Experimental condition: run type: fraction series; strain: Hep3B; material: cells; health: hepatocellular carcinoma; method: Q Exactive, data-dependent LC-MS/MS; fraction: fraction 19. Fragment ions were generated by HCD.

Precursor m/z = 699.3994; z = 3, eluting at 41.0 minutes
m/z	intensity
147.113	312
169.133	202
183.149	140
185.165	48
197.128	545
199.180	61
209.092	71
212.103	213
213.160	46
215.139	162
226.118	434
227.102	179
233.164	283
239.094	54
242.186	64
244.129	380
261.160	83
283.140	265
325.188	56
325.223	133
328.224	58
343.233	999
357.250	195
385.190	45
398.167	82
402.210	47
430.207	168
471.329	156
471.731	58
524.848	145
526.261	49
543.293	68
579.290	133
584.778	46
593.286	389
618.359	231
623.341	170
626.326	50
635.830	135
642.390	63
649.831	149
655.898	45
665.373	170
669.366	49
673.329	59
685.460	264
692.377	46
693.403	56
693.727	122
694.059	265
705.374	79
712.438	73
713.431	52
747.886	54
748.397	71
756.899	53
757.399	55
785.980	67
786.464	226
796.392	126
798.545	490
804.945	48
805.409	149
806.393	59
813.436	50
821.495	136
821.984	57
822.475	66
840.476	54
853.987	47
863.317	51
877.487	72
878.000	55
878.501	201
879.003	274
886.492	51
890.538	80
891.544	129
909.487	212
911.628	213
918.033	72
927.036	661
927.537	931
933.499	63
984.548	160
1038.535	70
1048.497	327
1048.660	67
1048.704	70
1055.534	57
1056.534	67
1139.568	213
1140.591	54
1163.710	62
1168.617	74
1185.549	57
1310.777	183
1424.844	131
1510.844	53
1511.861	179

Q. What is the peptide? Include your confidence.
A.
  KDPNAFLFDHLLTLKPVK [99%]

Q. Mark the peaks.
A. y(1) at 147.11 | internal-PV-CO at 169.13 | internal-PV at 197.13 | internal-PN at 212.10 | internal-LT at 215.14 | b(2)-H2O at 226.12 | b(2)-NH3 at 227.10 | internal-FL-CO at 233.16 | internal-LK at 242.19 | b(2) at 244.13 | internal-FL at 261.16 | internal-PNA at 283.14 | y(3)-H2O at 325.22 | internal-LLT at 328.22 | y(3) at 343.23 | internal-DPNA at 398.17 | internal-PNAF at 430.21 | y(4) at 471.33 | y(9) 2+ at 524.85 | b(5) at 526.26 | internal-PNAFL at 543.29 | b(10)-NH3 2+ at 584.78 | b(10) 2+ at 593.29 | y(16) 3+ at 618.36 | b(11) 2+ at 649.83 | y(11) 2+ at 655.90 | b(6) at 673.33 | y(6) at 685.46 | parent-H2O 3+ at 693.40 | parent-NH3 3+ at 693.73 | parent-NH3 3+ 13C at 694.06 | y(12) 2+ at 712.44 | b(13)-H2O 2+ at 747.89 | b(13) 2+ at 756.90 | b(13) 2+ 13C at 757.40 | y(13) 2+ at 785.98 | y(7) at 798.55 | b(14) 2+ at 813.44 | y(14) 2+ at 821.50 | b(15) 2+ at 877.49 | y(15) 2+ at 878.50 | y(15) 2+ 13C at 879.00 | y(8) at 911.63 | y(16)-H2O 2+ at 918.03 | y(16) 2+ at 927.04 | y(16) 2+ 13C at 927.54 | y(17) 2+ at 984.55 | b(9) at 1048.50 | y(10) at 1163.71 | y(11) at 1310.78